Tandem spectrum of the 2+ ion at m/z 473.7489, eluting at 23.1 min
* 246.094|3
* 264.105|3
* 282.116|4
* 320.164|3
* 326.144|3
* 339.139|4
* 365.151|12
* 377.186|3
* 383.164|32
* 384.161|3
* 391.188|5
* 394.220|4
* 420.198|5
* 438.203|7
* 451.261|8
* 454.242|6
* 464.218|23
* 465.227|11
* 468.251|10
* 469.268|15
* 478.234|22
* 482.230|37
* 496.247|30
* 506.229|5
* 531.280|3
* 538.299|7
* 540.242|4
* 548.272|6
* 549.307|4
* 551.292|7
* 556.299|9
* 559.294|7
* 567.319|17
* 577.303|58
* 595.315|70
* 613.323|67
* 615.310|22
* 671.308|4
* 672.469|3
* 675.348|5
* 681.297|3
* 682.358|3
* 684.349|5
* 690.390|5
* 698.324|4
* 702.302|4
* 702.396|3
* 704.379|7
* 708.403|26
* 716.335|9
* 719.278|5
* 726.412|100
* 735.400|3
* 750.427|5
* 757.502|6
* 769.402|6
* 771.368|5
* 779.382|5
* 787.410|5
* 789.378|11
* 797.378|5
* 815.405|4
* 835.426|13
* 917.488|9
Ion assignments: 469.27 is y4, 556.30 is y5 +S, 613.32 is y6 +G, 726.41 is y7 +I, 391.19 is b4, 478.23 is b5 +S, 615.31 is b6 +H, 716.34 is b7 +T, 815.41 is b8 +V, 451.26 is y4-18, 538.30 is y5-18, 595.32 is y6-18, 708.40 is y7-18, 698.32 is b7-18, 797.38 is b8-18, 787.41 is a8, 465.23 is p-17^2+, 264.11 is GSH-18 internal, 282.12 is GSH internal, 326.14 is SHT internal, 383.16 is GSHT internal, 384.16 is GSHT internal isotope
Possible identities:
1) GYIGSHTVL (high, 99%)
Modified residues: none
Formula: C43H67N11O13
From protein: UDP-glucose 4-epimerase (GALE, Q14376)
Species: Homo sapiens
Measured neutral mass: 945.483 Da

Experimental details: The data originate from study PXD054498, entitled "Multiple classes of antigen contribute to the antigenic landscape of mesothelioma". Biological source: Homo sapiens. Recorded for this sample: material: pleural effusion cells; clinical group: epithelioid malignant pleural mesothelioma; extract: HLA class I peptides (W6/32 immunoprecipitation). No protease was added before measurement. Measurements were performed with Bruker Daltonics timsTOF series as the instrument.